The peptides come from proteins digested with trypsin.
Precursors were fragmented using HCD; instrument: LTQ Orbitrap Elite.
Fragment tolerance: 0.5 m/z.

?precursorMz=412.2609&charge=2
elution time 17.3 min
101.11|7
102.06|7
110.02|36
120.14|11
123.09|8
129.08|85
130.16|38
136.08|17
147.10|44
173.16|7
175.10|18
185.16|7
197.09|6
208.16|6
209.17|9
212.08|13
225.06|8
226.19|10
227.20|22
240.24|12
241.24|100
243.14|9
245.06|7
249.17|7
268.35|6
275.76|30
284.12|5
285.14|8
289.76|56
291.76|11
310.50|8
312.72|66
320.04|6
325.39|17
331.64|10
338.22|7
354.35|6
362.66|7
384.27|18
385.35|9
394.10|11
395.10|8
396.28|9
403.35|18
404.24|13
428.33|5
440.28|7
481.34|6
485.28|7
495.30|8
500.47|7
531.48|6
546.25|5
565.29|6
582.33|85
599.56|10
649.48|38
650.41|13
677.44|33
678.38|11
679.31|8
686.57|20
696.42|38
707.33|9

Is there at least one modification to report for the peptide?
No, nothing to report.

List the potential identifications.
KIPGVGPR
Reliability: 0.99
Lower-ranked matches: nothing close

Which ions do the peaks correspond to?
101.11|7 a1
102.06|7 unknown
110.02|36 unknown
120.14|11 unknown
123.09|8 unknown
129.08|85 unknown
130.16|38 unknown
136.08|17 unknown
147.10|44 unknown
173.16|7 unknown
175.10|18 y1
185.16|7 unknown
197.09|6 unknown
208.16|6 unknown
209.17|9 unknown
212.08|13 unknown
225.06|8 b2-NH3
226.19|10 unknown
227.20|22 unknown
240.24|12 unknown
241.24|100 unknown
243.14|9 y5²⁺
245.06|7 unknown
249.17|7 unknown
268.35|6 unknown
275.76|30 unknown
284.12|5 unknown
285.14|8 unknown
289.76|56 unknown
291.76|11 y6²⁺
310.50|8 unknown
312.72|66 unknown
320.04|6 unknown
325.39|17 b7²⁺
331.64|10 unknown
338.22|7 unknown
354.35|6 unknown
362.66|7 unknown
384.27|18 unknown
385.35|9 unknown
394.10|11 unknown
395.10|8 unknown
396.28|9 b4
403.35|18 precursor-H2O²⁺
404.24|13 unknown
428.33|5 y4
440.28|7 unknown
481.34|6 unknown
485.28|7 y5
495.30|8 b5
500.47|7 unknown
531.48|6 unknown
546.25|5 unknown
565.29|6 y6-NH3
582.33|85 y6
599.56|10 unknown
649.48|38 b7
650.41|13 b7 M+1
677.44|33 unknown
678.38|11 unknown
679.31|8 unknown
686.57|20 unknown
696.42|38 unknown
707.33|9 unknown

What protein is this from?
DNA-directed DNA polymerase (dph2, F4BZE8, Methanothrix soehngenii), residues 101 to 108.

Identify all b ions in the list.
b4, b5 and b7.

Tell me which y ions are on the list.
y1, y4, y5 and y6.